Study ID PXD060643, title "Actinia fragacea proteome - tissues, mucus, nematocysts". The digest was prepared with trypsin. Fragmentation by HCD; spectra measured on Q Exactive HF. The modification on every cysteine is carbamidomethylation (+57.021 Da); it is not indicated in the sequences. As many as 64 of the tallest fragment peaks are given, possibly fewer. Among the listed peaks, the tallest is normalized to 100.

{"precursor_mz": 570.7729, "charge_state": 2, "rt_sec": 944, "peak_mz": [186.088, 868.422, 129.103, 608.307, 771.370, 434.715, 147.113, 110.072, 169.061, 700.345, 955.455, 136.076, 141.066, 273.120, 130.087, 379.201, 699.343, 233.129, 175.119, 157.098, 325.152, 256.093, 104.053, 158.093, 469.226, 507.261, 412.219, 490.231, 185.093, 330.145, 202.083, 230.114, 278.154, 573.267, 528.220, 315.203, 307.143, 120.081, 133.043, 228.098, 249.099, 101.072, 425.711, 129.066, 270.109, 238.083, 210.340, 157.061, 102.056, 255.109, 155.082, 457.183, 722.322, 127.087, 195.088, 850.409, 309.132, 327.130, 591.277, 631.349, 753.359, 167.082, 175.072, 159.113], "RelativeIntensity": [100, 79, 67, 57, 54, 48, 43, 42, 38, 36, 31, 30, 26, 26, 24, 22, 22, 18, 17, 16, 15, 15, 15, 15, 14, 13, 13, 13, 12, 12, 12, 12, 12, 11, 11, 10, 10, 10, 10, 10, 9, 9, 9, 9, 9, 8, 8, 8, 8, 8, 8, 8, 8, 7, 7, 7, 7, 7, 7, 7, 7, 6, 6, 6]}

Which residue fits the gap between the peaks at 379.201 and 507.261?
The difference is 128.060, which corresponds to glutamine (Q), residue mass 128.059.

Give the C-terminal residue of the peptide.
Lysine, symbol K.

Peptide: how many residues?
A total of 10 residues.

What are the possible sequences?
{"ANSPYTQTMK": "99%"}

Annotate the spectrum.
101.07 -> Q immonium, 104.05 -> M immonium, 129.10 -> y1-H2O, 130.09 -> y1-NH3, 136.08 -> Y immonium, 147.11 -> y1, 157.10 -> internal SP-CO, 158.09 -> a2, 167.08 -> internal SP-H2O, 169.06 -> b2-NH3, 185.09 -> internal SP, 186.09 -> b2, 202.08 -> internal NS, 230.11 -> internal TQ, 255.11 -> b3-H2O, 256.09 -> b3-NH3, 273.12 -> b3, 278.15 -> y2, 379.20 -> y3, 425.71 -> y7-H2O(2+), 434.72 -> y7(2+), 469.23 -> y8-H2O(2+), 490.23 -> y4-NH3, 507.26 -> y4, 591.28 -> y5-NH3, 608.31 -> y5, 722.32 -> internal PYTQTM, 753.36 -> y6-H2O, 771.37 -> y6, 850.41 -> y7-H2O, 868.42 -> y7, 955.46 -> y8

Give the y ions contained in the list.
y1, y2, y3, y4, y5, y6, y7 and y8.